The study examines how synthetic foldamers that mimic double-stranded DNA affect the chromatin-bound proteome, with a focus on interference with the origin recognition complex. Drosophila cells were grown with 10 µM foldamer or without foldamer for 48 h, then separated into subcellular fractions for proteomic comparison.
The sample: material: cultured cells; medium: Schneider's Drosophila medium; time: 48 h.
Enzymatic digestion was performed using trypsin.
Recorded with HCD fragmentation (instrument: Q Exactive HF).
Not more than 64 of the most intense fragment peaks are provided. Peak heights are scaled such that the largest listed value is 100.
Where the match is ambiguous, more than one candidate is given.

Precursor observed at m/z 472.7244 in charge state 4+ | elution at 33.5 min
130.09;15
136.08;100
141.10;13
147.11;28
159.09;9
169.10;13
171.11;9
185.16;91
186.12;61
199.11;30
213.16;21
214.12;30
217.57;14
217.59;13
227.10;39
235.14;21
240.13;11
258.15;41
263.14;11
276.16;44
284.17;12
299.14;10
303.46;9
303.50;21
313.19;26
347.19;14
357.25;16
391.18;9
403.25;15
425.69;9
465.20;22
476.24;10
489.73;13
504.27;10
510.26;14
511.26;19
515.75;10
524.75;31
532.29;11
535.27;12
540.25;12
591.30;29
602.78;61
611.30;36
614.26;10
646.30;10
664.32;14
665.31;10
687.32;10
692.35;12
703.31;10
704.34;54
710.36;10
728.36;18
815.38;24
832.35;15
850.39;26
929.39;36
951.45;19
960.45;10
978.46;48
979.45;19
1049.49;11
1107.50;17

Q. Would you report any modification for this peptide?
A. No, none.

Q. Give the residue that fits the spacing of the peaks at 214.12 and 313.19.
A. Observed 99.07, residue mass 99.07, matched to valine (V).

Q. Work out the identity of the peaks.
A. y1-NH3+ = 130.09, immonium Y = 136.08, y1+ = 147.11, immonium W = 159.09, a2+ = 186.12, b2+ = 214.12, y2+ = 284.17, int(SNP) = 299.14, b3+ = 313.19, y6++ = 425.69, y8-H2O++ = 515.75, y8++ = 524.75, y4+ = 535.27, y5-H2O+ = 646.30, y5+ = 664.32, y6+ = 850.39, y7+ = 951.45

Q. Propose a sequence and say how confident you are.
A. NVVYYSNPTWENHHK [almost certain, 99%]
Probable second peptide in the scan: RFVEGDVTYAEK (3+), giving y2+ = 276.16, y3+ = 347.19, b3+ = 403.25, y4+ = 510.26, b4+ = 532.29, y5+ = 611.30, b6+ = 704.34